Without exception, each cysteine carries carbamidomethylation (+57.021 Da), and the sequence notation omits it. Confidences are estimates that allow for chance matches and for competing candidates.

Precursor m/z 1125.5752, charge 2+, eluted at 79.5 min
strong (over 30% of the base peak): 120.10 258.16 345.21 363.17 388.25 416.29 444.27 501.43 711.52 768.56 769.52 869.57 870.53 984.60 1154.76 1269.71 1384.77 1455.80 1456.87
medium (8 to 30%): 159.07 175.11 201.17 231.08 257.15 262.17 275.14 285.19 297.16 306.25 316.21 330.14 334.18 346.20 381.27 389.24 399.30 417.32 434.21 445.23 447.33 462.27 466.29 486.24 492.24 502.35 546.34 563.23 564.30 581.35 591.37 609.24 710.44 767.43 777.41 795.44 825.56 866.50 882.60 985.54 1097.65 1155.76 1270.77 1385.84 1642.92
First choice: GGFTVFWADDGLDTGPILLQK (confident, 99%)
PTMs: none
Bonds covered: 16 of 20
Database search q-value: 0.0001
Explained peaks:
- 275.14: y2
- 388.25: y3
- 501.43: y4
- 711.52: y6
- 768.56: y7
- 869.57: y8
- 984.60: y9
- 1097.65: y10
- 1154.76: y11
- 1269.71: y12
- 1384.77: y13
- 1455.80: y14
- 262.17: b3
- 363.17: b4
- 462.27: b5
- 609.24: b6
- 795.44: b7
- 866.50: b8
- 257.15: y2-H2O
- 258.16: y2-NH3
- 345.21: b4-H2O
- 444.27: b5-H2O
- 591.37: b6-H2O
- 777.41: b7-H2O
- 434.21: a5
- 581.35: a6
- 767.43: a7
- 120.10: imm. F
- 159.07: imm. W
- 445.23: b5-H2O 13C
- 502.35: y4 13C
- 769.52: y7 13C
- 870.53: y8 13C
- 985.54: y9 13C
- 1155.76: y11 13C
- 1270.77: y12 13C
- 1385.84: y13 13C
- 1456.87: y14 13C

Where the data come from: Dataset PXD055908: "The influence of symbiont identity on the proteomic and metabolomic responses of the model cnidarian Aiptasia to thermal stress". The sample was prepared from Exaiptasia diaphana. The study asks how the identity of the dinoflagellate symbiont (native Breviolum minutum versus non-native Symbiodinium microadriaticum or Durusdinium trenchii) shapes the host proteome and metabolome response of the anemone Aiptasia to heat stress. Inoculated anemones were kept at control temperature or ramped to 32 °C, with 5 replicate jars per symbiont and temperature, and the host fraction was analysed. Sample conditions: material: host tissue fraction (symbionts removed). The digestion used trypsin. Fragmentation was carried out by HCD, with Orbitrap Fusion Lumos as the instrument. Expect fragment mass errors of up to 0.5 m/z.